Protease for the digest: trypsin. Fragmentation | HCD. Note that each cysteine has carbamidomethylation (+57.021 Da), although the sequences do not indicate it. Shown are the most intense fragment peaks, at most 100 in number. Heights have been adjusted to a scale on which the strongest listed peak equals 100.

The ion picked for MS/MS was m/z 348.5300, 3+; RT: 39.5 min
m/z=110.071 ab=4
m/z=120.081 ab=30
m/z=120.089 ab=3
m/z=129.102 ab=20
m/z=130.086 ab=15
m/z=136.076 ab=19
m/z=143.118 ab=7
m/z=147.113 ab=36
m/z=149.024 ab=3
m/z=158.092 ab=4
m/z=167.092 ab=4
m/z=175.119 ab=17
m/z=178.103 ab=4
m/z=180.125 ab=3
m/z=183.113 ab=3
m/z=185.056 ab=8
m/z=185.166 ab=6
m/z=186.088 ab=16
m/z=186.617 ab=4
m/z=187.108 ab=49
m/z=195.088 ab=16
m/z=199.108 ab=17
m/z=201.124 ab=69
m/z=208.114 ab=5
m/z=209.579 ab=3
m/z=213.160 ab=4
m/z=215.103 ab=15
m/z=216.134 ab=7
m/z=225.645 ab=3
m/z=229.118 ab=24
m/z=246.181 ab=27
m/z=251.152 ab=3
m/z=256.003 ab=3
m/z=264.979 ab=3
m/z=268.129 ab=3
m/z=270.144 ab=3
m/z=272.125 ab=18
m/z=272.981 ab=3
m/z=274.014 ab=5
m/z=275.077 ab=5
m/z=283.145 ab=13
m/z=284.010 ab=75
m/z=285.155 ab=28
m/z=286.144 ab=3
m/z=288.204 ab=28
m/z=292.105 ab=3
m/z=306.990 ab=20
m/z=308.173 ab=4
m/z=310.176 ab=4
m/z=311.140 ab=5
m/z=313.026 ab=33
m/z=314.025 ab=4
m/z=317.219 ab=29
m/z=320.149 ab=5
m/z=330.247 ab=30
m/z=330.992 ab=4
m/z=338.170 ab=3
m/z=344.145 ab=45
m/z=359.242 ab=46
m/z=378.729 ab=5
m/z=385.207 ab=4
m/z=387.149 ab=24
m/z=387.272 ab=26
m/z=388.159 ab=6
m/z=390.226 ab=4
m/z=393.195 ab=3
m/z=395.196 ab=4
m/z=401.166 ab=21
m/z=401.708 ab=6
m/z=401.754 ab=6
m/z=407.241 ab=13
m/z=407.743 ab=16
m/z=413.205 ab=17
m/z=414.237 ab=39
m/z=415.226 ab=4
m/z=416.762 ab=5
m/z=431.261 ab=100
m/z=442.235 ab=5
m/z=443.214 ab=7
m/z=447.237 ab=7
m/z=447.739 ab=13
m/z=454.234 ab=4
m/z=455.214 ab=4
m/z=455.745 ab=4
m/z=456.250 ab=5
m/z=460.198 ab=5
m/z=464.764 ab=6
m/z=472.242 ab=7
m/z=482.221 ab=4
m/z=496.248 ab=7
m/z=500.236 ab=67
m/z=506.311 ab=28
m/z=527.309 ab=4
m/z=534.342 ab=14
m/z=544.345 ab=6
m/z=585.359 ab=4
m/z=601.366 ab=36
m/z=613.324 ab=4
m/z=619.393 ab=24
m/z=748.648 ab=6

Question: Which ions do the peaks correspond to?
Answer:
  147.11 y(1) +K
  246.18 y(2) +V
  317.22 y(3) +A
  431.26 y(4) +N
  216.13 y(4)++
  544.35 y(5) +I
  601.37 y(6) +G
  229.12 b(2) +DL
  344.15 b(3) +D
  443.21 b(4) +V
  500.24 b(5) +G
  613.32 b(6) +I
  129.10 y(1)-H2O
  130.09 y(1)-NH3
  414.24 y(4)-NH3
  482.22 b(5)-H2O
  201.12 a(2)
  472.24 a(5)
  272.13 internal DVG
  285.16 internal GIN
  385.21 internal LDVG

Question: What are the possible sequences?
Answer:
#1 DLDVGINAVK	near certain, 99%

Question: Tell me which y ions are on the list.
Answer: y1, y2, y3, y4, y5 and y6.

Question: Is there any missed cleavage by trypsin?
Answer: Missed cleavages: none.

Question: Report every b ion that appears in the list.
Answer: b2, b3, b4, b5 and b6.

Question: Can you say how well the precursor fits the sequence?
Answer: The theoretical m/z is 348.5292, which gives an error of +2.2 ppm.